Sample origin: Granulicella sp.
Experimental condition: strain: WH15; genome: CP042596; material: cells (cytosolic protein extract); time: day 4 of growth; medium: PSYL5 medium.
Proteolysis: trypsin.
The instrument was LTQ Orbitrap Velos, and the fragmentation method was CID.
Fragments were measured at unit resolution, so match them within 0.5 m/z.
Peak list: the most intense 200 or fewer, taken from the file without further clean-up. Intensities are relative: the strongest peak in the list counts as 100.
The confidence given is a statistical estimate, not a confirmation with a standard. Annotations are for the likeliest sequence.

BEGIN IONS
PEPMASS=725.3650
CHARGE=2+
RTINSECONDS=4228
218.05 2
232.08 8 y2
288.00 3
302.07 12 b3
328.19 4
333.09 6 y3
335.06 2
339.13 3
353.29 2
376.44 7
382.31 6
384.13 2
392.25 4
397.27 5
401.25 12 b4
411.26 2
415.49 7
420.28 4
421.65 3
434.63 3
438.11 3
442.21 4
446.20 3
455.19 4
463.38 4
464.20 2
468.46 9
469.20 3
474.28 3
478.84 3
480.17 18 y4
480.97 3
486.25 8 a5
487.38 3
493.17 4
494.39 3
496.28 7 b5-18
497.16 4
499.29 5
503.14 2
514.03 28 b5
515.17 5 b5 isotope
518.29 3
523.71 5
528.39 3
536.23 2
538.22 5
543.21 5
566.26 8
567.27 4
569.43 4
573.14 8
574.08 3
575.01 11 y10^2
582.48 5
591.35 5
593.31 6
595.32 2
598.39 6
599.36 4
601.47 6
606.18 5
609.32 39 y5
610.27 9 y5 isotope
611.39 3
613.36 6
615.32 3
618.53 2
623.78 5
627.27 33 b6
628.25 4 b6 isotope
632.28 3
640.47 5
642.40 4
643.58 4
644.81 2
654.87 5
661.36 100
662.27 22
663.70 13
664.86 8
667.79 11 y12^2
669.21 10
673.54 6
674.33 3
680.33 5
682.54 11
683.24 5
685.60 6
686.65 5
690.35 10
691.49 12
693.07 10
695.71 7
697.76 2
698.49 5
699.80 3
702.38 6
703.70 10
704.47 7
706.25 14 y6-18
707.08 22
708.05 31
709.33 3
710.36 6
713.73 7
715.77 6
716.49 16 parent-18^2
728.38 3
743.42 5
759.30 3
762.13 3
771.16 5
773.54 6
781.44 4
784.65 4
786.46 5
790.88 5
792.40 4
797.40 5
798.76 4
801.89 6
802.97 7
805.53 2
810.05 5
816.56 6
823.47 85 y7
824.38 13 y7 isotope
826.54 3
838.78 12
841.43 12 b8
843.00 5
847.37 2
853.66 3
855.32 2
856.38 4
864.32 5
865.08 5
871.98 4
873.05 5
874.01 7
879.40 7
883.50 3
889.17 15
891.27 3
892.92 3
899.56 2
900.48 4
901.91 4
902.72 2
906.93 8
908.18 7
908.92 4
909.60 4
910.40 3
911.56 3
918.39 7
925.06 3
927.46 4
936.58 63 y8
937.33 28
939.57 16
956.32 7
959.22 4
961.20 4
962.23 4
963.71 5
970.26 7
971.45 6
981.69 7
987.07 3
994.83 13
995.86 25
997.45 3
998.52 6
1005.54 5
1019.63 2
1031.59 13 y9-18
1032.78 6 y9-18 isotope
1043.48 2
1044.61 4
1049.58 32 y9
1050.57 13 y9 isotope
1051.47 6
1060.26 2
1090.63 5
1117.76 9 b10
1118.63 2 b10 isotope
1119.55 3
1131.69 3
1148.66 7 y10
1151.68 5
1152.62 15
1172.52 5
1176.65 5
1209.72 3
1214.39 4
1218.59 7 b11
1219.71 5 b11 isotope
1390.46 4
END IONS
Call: DGEVIIVDEFTGR
Confidence: 99%
Precursor error: +0.5 ppm
Matched intensity: 33%
Residues whose order the peaks leave open: G2-E3, V7-D8, G12-R13